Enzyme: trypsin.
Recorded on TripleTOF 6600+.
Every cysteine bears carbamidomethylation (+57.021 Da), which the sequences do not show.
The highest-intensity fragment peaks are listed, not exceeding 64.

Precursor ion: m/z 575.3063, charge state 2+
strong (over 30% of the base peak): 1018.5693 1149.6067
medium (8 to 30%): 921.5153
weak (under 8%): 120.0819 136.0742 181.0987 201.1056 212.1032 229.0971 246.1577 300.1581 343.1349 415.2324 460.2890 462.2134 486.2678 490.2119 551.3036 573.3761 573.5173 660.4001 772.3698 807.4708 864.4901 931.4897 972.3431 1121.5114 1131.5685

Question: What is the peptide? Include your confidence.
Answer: MPGGFSITIAR (0.99)

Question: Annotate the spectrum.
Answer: 120.0819: imm(F), 201.1056: a2, 212.1032: PGG internal, 229.0971: b2, 246.1577: y2, 460.2890: y4, 462.2134: a5, 490.2119: b5, 573.3761: y5, 660.4001: y6, 807.4708: y7, 864.4901: y8, 921.5153: y9, 1018.5693: y10, 1149.6067: parent

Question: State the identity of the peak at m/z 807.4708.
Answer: m/z: 807.4708 | Ion: y7 | Description: the last 7 residues (FSITIAR), charge 1+